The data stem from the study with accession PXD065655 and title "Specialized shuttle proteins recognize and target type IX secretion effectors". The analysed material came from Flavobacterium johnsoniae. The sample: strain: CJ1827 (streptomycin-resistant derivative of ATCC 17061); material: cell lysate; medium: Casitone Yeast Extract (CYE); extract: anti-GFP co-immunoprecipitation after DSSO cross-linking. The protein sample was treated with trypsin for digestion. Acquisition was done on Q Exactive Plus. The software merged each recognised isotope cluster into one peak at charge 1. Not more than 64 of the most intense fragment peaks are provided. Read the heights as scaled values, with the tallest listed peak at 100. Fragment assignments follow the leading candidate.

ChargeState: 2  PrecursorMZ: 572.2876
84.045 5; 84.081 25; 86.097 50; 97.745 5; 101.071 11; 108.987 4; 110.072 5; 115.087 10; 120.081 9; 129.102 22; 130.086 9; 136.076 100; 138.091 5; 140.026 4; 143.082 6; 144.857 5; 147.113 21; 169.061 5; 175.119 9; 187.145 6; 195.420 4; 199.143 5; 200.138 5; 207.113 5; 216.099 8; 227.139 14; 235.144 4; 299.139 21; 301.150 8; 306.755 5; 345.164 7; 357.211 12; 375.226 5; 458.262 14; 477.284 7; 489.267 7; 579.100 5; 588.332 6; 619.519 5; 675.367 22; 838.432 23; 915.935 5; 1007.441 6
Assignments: 84.081 imm. K-NH3 | 86.097 imm. L/I | 115.087 a2 | 129.102 y1-H2O | 130.086 y1-NH3 | 136.076 imm. Y | 143.082 b2 | 147.113 y1 | 301.150 internal SVN | 357.211 y3-H2O | 375.226 y3 | 489.267 y4 | 588.332 y5 | 675.367 y6 | 838.432 y7
Candidates:
#1 AAYYSVNIDK (0.99)
Modifications: none | Intensity explained: 63% | From protein: Alpha-mannosidase (BKM63_11310, A0A1J7CRE0) | Position in protein: 135-144 | Taxon: Flavobacterium johnsoniae | Measured neutral mass: 1142.561 Da | Order taken from the database: I8-D9